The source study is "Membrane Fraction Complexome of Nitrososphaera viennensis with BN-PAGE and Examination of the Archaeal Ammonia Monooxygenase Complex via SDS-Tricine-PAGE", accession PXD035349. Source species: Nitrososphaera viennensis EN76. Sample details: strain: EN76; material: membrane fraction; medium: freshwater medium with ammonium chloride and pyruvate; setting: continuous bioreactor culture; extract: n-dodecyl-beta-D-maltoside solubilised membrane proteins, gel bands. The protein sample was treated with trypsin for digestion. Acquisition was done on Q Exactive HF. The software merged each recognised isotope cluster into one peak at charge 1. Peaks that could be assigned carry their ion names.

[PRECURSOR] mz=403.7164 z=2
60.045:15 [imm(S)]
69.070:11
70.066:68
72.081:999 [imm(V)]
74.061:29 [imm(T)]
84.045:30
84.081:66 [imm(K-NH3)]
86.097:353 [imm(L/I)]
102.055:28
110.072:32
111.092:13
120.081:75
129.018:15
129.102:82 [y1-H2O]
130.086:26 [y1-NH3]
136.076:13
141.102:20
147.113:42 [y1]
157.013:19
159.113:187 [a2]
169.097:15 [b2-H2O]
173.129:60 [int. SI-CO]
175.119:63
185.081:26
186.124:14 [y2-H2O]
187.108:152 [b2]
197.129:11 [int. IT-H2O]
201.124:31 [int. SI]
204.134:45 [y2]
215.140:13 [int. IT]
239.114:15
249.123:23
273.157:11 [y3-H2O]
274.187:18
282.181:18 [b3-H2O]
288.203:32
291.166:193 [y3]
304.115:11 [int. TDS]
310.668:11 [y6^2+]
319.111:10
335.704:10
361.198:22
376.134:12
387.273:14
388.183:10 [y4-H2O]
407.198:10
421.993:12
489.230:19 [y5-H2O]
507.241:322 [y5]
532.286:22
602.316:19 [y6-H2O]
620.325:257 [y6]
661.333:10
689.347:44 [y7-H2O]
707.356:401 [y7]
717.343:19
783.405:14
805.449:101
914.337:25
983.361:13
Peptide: VSITDSGK (0.99)
Elemental formula: C33H59N9O14; Mass error: +0.1 ppm; Backbone bonds with an ion: 6 of 7; Source protein: histidine kinase (NVIE_001040, A0A060HFY7); Protein positions: 521-528; Taxon: Nitrososphaera viennensis; Precursor neutral mass: 805.418 Da; Stretches of unproven order: T4-D5